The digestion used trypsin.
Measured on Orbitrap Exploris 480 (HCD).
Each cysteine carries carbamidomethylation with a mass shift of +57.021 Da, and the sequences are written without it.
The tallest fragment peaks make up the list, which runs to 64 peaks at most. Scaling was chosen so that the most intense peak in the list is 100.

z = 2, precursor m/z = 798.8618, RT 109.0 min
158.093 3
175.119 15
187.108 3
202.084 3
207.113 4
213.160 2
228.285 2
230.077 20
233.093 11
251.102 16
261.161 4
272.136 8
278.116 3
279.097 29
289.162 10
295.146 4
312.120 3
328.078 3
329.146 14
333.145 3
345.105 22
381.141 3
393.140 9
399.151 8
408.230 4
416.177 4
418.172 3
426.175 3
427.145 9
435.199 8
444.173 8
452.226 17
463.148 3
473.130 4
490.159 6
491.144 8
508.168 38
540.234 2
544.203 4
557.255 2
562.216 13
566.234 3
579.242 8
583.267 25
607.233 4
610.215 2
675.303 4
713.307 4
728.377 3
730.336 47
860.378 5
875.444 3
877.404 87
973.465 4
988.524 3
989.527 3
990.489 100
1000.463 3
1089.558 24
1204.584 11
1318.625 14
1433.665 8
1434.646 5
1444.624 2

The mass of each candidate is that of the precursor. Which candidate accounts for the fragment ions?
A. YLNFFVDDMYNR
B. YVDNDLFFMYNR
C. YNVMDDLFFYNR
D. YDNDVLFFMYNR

Answer: D (YDNDVLFFMYNR).

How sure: 99%
Assigned peaks: y1-17 158.093; y1 175.119; internal DN-28 202.084; internal VL 213.160; internal DN 230.077; a2 251.102; internal LF 261.161; y2-17 272.136; internal YN 278.116; b2 279.097; y2 289.162; internal FF 295.146; internal NDV 329.146; internal DND 345.105; b3 393.140; internal LFF 408.230; y3-17 435.199; internal DNDV 444.173; y3 452.226; b4-18 490.159; b4-17 491.144; b4 508.168; y4-17 566.234; a5 579.242; y4 583.267; b5 607.233; y5-17 713.307; y5 730.336; y6-17 860.378; y6 877.404; y7-17 973.465; y7 990.489; y8 1089.558; y9 1204.584; y10 1318.625; y11 1433.665